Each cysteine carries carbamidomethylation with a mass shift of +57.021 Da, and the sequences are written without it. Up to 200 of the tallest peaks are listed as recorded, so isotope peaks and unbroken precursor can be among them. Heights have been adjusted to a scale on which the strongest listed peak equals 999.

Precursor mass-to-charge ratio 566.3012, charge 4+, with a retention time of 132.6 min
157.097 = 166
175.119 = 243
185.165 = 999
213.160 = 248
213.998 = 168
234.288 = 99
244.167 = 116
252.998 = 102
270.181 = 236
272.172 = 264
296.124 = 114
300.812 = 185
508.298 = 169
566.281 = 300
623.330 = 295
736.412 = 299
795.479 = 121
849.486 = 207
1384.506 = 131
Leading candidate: IVGVPSEKDLDEMLLDHVPR
P(correct): 0.90
Next best: none
Modified residues: none
Chemical formula: C99H164N26O32S
Calculated monoisotopic mass: 2261.1726 Da
Mass error: +1.4 ppm
Share of listed intensity explained: 70%
Bond coverage: 8 of 19
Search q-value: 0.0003
Fragment ions:
- 175.119: y1
- 272.172: y2
- 508.298: y4
- 623.330: y5
- 736.412: y6
- 849.486: y7
- 213.160: b2
- 270.181: b3
- 185.165: a2
- 157.097: int(VG)

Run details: Taxonomy: Rattus norvegicus. Experimental condition: strain: Sprague-Dawley; material: liver; treatment: disulfiram; dose: 100 mg/kg body weight; medium: standard diet; time: 12 weeks. The digestion used trypsin. Instrument and fragmentation method: Q Exactive, HCD.